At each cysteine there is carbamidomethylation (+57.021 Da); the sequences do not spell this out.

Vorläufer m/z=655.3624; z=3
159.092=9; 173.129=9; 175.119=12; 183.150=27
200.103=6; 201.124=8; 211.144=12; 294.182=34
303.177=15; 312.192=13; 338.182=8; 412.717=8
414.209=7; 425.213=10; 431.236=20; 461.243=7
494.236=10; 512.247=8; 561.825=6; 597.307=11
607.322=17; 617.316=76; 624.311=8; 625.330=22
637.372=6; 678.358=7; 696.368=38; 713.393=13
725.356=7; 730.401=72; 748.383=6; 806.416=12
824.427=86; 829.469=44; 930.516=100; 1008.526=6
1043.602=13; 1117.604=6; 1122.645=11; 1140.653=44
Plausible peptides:
1) VTHSSLAQPLTVLWQGAR (prob. 0.99)
Modified residues: none
Elemental formula: C88H142N26O25
Bond coverage: 15 of 17
Observed mass: 1963.065 Da
Labelled peaks:
159.092=9 (immonium W); 173.129=9 (a2); 175.119=12 (y1); 183.150=27 (internal PL-CO)
200.103=6 (internal AQ); 201.124=8 (b2); 211.144=12 (internal PL); 294.182=34 (internal PLT-H2O)
303.177=15 (y3); 312.192=13 (internal PLT); 338.182=8 (b3); 412.717=8 (b8(2+))
414.209=7 (y4-NH3); 425.213=10 (b4); 431.236=20 (y4); 461.243=7 (b9(2+))
494.236=10 (b5-H2O); 512.247=8 (b5); 561.825=6 (y10-H2O(2+)); 597.307=11 (unassigned)
607.322=17 (b6-H2O); 617.316=76 (y5); 624.311=8 (unassigned); 625.330=22 (b6)
637.372=6 (unassigned); 678.358=7 (b7-H2O); 696.368=38 (b7); 713.393=13 (unassigned)
725.356=7 (unassigned); 730.401=72 (y6); 748.383=6 (unassigned); 806.416=12 (b8-H2O)
824.427=86 (b8); 829.469=44 (y7); 930.516=100 (y8); 1008.526=6 (unassigned)
1043.602=13 (y9); 1117.604=6 (b11-H2O); 1122.645=11 (y10-H2O); 1140.653=44 (y10)

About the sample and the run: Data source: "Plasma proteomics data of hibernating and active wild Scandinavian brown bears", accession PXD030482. The sample originates from Ursus arctos arctos. Recorded for this sample: material: blood plasma (EDTA); extract: 50K MWCO filter permeate. Peptides were generated by digestion with trypsin. Setup: Q Exactive HF, HCD.